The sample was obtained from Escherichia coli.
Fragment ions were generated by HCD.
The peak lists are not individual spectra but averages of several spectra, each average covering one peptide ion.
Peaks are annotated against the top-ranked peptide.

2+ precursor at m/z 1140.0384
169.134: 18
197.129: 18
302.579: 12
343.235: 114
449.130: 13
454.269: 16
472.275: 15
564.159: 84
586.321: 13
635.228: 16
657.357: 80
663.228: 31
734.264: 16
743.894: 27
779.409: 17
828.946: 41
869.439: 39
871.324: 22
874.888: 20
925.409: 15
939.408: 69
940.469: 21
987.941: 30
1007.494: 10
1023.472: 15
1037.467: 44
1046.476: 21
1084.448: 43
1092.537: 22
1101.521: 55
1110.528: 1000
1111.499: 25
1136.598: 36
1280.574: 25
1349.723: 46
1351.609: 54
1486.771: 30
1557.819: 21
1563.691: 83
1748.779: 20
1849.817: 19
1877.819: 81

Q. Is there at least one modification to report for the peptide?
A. Yes. What should be reported: carbamidomethylation on C1.

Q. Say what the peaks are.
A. 343.235: y3, 454.269: y4-H2O, 472.275: y4, 586.321: y5, 657.357: y6, 743.894: y14²⁺, 779.409: y15²⁺, 828.946: y16²⁺, 869.439: y8, 940.469: y9, 1136.598: y11, 1349.723: y13, 1486.771: y14, 1557.819: y15

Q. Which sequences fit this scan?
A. C(cam)PFCDVAHGRPVAPDANEPVK
Estimated confidence: 99%